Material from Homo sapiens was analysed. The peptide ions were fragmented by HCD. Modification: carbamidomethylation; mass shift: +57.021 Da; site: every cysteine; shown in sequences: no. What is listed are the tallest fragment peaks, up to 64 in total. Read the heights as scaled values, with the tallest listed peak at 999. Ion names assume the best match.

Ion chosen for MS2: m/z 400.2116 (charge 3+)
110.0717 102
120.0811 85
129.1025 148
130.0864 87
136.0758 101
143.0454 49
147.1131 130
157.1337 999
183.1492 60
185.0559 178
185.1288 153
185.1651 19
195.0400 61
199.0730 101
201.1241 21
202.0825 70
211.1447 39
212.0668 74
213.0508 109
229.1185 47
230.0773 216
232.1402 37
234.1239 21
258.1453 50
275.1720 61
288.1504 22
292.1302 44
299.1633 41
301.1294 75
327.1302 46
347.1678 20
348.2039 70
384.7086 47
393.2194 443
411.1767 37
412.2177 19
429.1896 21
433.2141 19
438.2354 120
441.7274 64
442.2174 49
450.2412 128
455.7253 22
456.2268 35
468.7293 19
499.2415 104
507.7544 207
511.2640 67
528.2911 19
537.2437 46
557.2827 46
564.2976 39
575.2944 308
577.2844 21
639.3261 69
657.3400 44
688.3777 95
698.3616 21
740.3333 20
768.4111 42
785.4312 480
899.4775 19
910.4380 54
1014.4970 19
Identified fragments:
- y1 +K, 147.1131
- y2 +Q, 275.1720
- y3 +Y, 438.2354
- y4 +H, 575.2944
- y4++, 288.1504
- y5 +L, 688.3777
- y6 +P, 785.4312
- y6++, 393.2194
- y7 +N, 899.4775
- y7++, 450.2412
- y8 +D, 1014.4970
- y8++, 507.7544
- y9++ +I, 564.2976
- b2 +AI, 185.1288
- y1-H2O, 129.1025
- y1-NH3, 130.0864
- y2-NH3, 258.1453
- y4-H2O, 557.2827
- y6-NH3, 768.4111
- y6-NH3++, 384.7086
- y7-NH3++, 441.7274
- y8-NH3++, 499.2415
- a2, 157.1337
- PL-CO internal, 183.1492
- ID-CO internal, 201.1241
- DN-CO internal, 202.0825
- PL internal, 211.1447
- ID internal, 229.1185
- DN internal, 230.0773
- YQ internal, 292.1302
- HY internal, 301.1294
- DNP internal, 327.1302
- PLH internal, 348.2039
- HYQ internal, 429.1896
- PLHY internal, 511.2640
- PLHYQ internal, 639.3261
- immonium H, 110.0717
- immonium Y, 136.0758
Sequence: AIDNPLHYQK, 99%
Elemental formula: C54H83N15O16
Calculated monoisotopic mass: 1197.6142 Da
Precursor mass error: -1.0 ppm
Share of listed intensity explained: 80%
Bond coverage: 9 of 9
Protein match: CCR4-NOT transcription complex subunit 1 (CNOT1, A5YKK6)
Position in protein: 94-103
Observed mass: 1197.613 Da